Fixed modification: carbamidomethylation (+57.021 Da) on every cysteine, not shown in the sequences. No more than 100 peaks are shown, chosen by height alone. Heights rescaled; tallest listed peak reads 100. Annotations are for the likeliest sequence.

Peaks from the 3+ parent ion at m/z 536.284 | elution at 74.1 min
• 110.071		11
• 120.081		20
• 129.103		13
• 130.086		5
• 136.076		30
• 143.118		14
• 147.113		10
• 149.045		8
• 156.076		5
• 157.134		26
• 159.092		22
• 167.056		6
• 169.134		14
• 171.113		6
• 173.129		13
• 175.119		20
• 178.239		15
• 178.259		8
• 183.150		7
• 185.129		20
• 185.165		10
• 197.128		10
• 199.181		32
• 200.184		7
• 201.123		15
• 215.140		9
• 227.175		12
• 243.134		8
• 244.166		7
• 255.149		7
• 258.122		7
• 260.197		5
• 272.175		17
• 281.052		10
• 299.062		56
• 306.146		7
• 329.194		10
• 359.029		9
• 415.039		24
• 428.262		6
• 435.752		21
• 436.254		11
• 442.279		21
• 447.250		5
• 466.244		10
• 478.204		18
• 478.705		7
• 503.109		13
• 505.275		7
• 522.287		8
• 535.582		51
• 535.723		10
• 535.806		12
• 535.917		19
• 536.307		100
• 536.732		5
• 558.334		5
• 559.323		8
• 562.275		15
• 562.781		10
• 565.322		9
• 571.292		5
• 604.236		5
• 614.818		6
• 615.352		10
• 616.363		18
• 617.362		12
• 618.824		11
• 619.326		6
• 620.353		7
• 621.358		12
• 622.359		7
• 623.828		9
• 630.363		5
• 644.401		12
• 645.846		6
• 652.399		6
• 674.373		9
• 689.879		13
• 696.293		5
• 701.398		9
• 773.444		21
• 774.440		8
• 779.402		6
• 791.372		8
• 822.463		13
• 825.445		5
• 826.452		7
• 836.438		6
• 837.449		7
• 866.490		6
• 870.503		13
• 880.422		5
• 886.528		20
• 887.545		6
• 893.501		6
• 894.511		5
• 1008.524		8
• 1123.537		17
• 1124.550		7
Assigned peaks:
| m/z | ion |
|---|---|
| 110.071 | H immonium |
| 157.134 | a2+ |
| 159.092 | W immonium |
| 175.119 | y1+ |
| 185.129 | b2+ |
| 255.149 | y2-NH3+ |
| 272.175 | y2+ |
| 329.194 | y3+ |
| 428.262 | y4+ |
| 447.250 | y9++ |
| 562.275 | y11++ |
| 562.781 | y11++ M+1 |
| 565.322 | y5+ |
| 618.824 | y12++ |
| 619.326 | y12++ M+1 |
| 822.463 | y8+ |
| 893.501 | y9+ |
| 894.511 | y9+ M+1 |
| 1008.524 | y10+ |
| 1123.537 | y11+ |
| 1124.550 | y11+ M+1 |
Leading candidate: IAWIDDAGSLHVGPR (99%)
Modified residues: none; Molecular formula: C72H111N21O21; Calculated monoisotopic mass: 1605.8263 Da; Cleavages seen: 11 of 14; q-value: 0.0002; Precursor neutral mass: 1605.830 Da; Specificity: one end was not made by the enzyme; Residues the ladder does not order: I1-A2, G8-L10

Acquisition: Sample source (organism): Moorella thermoacetica ATCC 39073. Experimental condition: strain: ATCC 39073. Protein digestion was performed with trypsin. Instrument = Orbitrap Fusion Lumos; fragmentation = HCD.